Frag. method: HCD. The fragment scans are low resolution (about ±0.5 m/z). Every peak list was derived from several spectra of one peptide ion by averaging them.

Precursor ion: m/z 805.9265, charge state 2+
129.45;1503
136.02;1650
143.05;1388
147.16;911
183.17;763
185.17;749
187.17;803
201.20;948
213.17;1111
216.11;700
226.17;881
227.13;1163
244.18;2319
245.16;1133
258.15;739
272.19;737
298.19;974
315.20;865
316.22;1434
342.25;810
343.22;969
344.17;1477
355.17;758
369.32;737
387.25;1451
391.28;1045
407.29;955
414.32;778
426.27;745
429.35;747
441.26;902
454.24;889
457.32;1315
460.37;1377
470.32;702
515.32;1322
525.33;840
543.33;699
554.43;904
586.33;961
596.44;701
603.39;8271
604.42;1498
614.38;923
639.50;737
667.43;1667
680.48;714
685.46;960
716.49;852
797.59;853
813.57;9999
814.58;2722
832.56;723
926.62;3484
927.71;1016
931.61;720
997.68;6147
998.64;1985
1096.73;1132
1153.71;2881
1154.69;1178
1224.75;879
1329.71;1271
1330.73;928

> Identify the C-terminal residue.
Lysine (K)

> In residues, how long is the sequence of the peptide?
Residue count: 16.

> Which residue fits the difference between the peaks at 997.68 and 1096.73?
For a gap of 99.05, the match is valine (V), with residue mass 99.07.

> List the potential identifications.
AAEDAGVALPLPDMLK (0.99)

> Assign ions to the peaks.
m/z 143.05: b2
m/z 147.16: y1
m/z 244.18: a3
m/z 272.19: b3
m/z 369.32: b4-H2O
m/z 387.25: b4
m/z 391.28: y3
m/z 441.26: b5-NH3
m/z 515.32: b6
m/z 586.33: a7 or y5-NH3
m/z 596.44: b7-H2O
m/z 603.39: y5
m/z 604.42: y5 M+1
m/z 614.38: b7
m/z 667.43: b8-H2O
m/z 685.46: b8
m/z 716.49: y6
m/z 813.57: y7
m/z 814.58: y7 M+1
m/z 926.62: y8
m/z 927.71: y8 M+1
m/z 997.68: y9
m/z 998.64: y9 M+1
m/z 1096.73: y10
m/z 1153.71: y11
m/z 1154.69: y11 M+1
m/z 1224.75: y12